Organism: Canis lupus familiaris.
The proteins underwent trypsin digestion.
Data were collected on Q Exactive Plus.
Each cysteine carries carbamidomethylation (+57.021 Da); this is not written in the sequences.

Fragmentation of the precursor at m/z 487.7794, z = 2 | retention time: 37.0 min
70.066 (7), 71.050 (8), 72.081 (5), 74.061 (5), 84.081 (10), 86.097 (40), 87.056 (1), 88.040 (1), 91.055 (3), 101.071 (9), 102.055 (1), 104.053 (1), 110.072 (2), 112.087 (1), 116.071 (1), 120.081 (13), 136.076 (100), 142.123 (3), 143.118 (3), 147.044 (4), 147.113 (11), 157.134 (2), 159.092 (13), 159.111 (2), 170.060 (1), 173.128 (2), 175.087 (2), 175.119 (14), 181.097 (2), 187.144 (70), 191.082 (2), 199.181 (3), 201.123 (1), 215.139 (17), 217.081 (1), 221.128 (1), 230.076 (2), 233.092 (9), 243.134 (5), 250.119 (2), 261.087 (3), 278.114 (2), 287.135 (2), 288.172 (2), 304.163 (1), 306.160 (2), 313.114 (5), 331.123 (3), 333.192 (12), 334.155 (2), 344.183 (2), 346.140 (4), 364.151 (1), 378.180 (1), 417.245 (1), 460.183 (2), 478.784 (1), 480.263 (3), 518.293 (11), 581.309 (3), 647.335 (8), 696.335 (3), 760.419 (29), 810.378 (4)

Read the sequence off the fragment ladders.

The precursor ion (m/z 487.7794, charge 2+) has a neutral mass of 973.544 Da.

y fragments, read from the C-terminus, starting with one water and one proton (19.018):
y1 175.119: +156.101 = R
y2 304.163: +129.044 = E
y3 417.245: +113.082 = L/I
y4 518.293: +101.048 = T
y5 647.335: +129.042 = E
y6 760.419: +113.084 = L/I
From the final y ion to the whole peptide (MH+): 214.13 = maybe L/I + T; order not shown

These steps get as far as [214.13]LETLER, leaving the gaps open. Each L may be isoleucine.

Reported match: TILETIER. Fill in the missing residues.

Gap 214.13 -> TI (214.132)
Total: 973.544 Da calculated, 973.544 Da from the precursor.

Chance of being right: 0.99
Fragment matches: {"a1": 74.061, "imm. L/I": 86.097, "imm. E": 102.055, "imm. R-NH3": 112.087, "y1": 175.119, "a2": 187.144, "b2": 215.139, "internal LE": 243.134, "y2-NH3": 287.135, "y2": 304.163, "internal LET": 344.183, "y3": 417.245, "y4": 518.293, "y5": 647.335, "y6": 760.419}